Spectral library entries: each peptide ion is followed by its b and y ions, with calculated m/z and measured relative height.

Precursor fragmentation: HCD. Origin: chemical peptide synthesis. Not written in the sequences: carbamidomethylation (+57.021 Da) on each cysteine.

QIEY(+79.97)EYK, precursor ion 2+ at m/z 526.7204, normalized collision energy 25
147.113=280 (y(1)), 242.150=90 (b(2))
310.176=480 (y(2)), 371.193=10 (b(3))
406.149=440 (y(5)²⁺), 439.219=160 (y(3))
462.691=60 (y(6)²⁺), 682.248=639 (y(4))
811.291=999 (y(5)), 906.328=30 (b(6))
924.375=90 (y(6))

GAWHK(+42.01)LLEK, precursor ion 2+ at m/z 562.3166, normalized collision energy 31
129.066=80 (b(2)), 147.113=529 (y(1))
276.155=350 (y(2)), 315.145=50 (b(3))
368.200=60 (b(6)²⁺), 389.239=250 (y(3))
405.248=849 (y(6)²⁺), 424.742=20 (b(7)²⁺)
452.204=180 (b(4)), 498.287=999 (y(7)²⁺)
502.324=260 (y(4)), 533.806=180 (y(8)²⁺)
622.310=370 (b(5)), 672.429=729 (y(5))
735.394=529 (b(6)), 809.488=829 (y(6))
848.478=380 (b(7)), 977.520=240 (b(8))
995.567=170 (y(7))

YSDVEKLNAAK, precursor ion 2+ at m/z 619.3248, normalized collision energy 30
147.113=440 (y(1)), 218.150=230 (y(2))
251.103=320 (b(2)), 366.130=629 (b(3))
403.230=230 (y(4)), 436.764=100 (y(8)²⁺)
465.198=110 (b(4)), 494.277=420 (y(9)²⁺)
516.314=280 (y(5)), 537.793=999 (y(10)²⁺)
644.409=380 (y(6)), 773.452=689 (y(7))
835.420=110 (b(7)), 872.520=270 (y(8))
987.547=460 (y(9)), 1074.579=260 (y(10))

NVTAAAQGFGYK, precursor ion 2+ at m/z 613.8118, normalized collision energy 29
147.113=30 (y(1)), 214.119=529 (b(2))
310.176=20 (y(2)), 315.166=150 (b(3))
367.198=90 (y(3)), 386.203=40 (b(4))
421.214=10 (y(8)²⁺), 457.241=50 (b(5))
507.256=30 (y(10)²⁺), 514.266=40 (y(4))
528.278=20 (b(6)), 571.287=190 (y(5))
699.346=110 (y(6)), 770.383=260 (y(7))
841.420=400 (y(8)), 912.457=350 (y(9))
1013.505=999 (y(10))

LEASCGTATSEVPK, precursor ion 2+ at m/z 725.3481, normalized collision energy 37
147.113=120 (y(1)), 243.134=959 (b(2))
244.166=999 (y(2)), 314.171=160 (b(3))
343.234=140 (y(3)), 401.203=30 (b(4))
472.277=30 (y(4)), 559.309=100 (y(5))
660.356=130 (y(6)), 731.393=130 (y(7))
832.441=70 (y(8)), 889.463=230 (y(9))
1049.493=90 (y(10)), 1136.525=90 (y(11))
1207.562=100 (y(12))

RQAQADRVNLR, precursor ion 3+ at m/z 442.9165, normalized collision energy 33
175.119=888 (y(1)), 285.167=222 (b(2))
288.203=111 (y(2)), 329.211=999 (y(5)²⁺)
356.204=333 (b(3)), 402.246=555 (y(3))
413.718=333 (b(7)²⁺), 484.263=444 (b(4))
486.273=111 (y(8)²⁺), 501.314=666 (y(4))
520.273=666 (b(9)²⁺), 521.791=444 (y(9)²⁺)
555.300=333 (b(5)), 576.815=222 (b(10)²⁺)
585.821=888 (y(10)²⁺), 670.327=666 (b(6))